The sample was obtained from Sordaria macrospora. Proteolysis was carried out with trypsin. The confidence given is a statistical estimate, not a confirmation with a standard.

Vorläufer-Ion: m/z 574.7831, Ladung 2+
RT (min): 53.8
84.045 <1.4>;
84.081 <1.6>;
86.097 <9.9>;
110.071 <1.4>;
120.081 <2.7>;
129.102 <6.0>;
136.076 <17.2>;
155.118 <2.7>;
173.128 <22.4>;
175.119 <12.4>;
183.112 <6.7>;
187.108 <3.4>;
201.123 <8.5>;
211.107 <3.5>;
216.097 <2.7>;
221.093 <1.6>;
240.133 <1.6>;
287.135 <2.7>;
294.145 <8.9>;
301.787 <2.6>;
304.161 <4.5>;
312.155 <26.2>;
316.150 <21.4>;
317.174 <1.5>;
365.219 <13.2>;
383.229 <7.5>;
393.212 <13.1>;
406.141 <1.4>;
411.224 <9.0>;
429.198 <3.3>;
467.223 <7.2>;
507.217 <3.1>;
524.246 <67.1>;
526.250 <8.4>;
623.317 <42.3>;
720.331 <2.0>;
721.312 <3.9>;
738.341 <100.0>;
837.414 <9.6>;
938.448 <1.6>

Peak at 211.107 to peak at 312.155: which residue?
A residue mass of 101.048, that of threonine (T), matches the observed gap of 101.048.

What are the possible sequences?
[-17.0265]-QVTVDVGYER
Confidence in the match: 99%
Other contenders: none in contention

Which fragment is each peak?
a1 (84.045), immonium Y (136.076), int VT-CO (173.128), y1 (175.119), a2 (183.112), int VT (201.123), b2 (211.107), int GY (221.093), y2-NH3 (287.135), b3-H2O (294.145), y2 (304.161), b3 (312.155), int TVD (316.150), a4 (383.229), b4-H2O (393.212), b4 (411.224), y3 (467.223), y4-NH3 (507.217), y4 (524.246), b5 (526.250), y5 (623.317), y6-H2O (720.331), y6-NH3 (721.312), y6 (738.341), y7 (837.414), y8 (938.448)

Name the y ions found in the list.
y1, y2, y3, y4, y5, y6, y7 and y8.

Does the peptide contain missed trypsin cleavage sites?
No, none.

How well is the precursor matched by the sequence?
Compared with the calculated m/z (574.7828), the error amounts to +0.6 ppm.